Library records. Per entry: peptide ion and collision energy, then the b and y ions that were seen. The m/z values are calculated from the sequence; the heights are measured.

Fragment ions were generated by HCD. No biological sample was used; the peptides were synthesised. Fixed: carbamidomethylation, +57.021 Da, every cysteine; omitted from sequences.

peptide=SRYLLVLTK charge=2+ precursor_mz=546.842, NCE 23
845.524 <100> = b7
248.160 <81> = y2
732.440 <66> = b6
946.572 <61> = b8
147.113 <48> = y1
361.245 <38> = y3
633.372 <21> = b5
473.790 <20> = b8^2
423.266 <12> = b7^2
849.544 <12> = y7
460.313 <11> = y4
366.724 <8> = b6^2
520.288 <6> = b4
573.397 <5> = y5
244.140 <4> = b2
686.481 <4> = y6

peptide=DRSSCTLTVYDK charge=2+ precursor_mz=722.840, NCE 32
262.140 <100> = y2
425.203 <100> = y3
147.113 <72> = y1
1020.478 <60> = b9
921.409 <49> = b8
665.327 <40> = y11^2
1298.568 <36> = b11
1183.541 <30> = b10
461.208 <28> = b8^2
820.362 <28> = b7
524.271 <23> = y4
707.278 <23> = b6
625.319 <19> = y5
272.135 <7> = b2
606.230 <7> = b5
354.142 <5> = b6^2
410.685 <5> = b7^2
738.403 <5> = y6
1173.546 <4> = y10
446.199 <3> = b4
839.451 <3> = y7
359.167 <2> = b3
592.274 <2> = b10^2
999.482 <2> = y8
1086.514 <2> = y9

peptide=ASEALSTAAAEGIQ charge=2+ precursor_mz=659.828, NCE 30
147.076 <100> = y1
359.156 <16> = b4
288.119 <14> = b3
659.336 <14> = y7
260.160 <10> = y2
472.240 <8> = b5
446.225 <7> = y4
517.262 <7> = y5
317.182 <6> = y3
802.394 <5> = b9
159.076 <4> = b2
731.357 <4> = b8
1059.495 <4> = b12
873.431 <3> = b10
1172.579 <3> = b13
559.272 <2> = b6
847.416 <2> = y9
1002.474 <1> = b11

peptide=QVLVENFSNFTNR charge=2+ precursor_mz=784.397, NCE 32
1128.507 <100> = y9
1340.659 <69> = y11
1227.575 <60> = y10
228.134 <58> = b2
999.464 <58> = y8
738.353 <44> = y6
341.218 <39> = b3
885.421 <31> = y7
175.119 <14> = y1
390.210 <14> = y3
651.321 <13> = y5
537.278 <11> = y4
289.162 <6> = y2
440.287 <6> = b4
1439.728 <3> = y12
569.329 <2> = b5

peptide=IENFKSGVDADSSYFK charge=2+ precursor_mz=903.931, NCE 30
1175.521 <100> = y11
1088.490 <53> = y10
243.134 <43> = b2
932.400 <43> = y8
631.309 <27> = y5
782.868 <25> = y14^2
294.181 <20> = y2
817.373 <20> = y7
632.340 <14> = b5
746.336 <14> = y6
457.245 <13> = y3
544.277 <13> = y4
147.113 <11> = y1
725.846 <8> = y13^2
1031.468 <8> = y9
719.372 <6> = b6
875.462 <5> = b8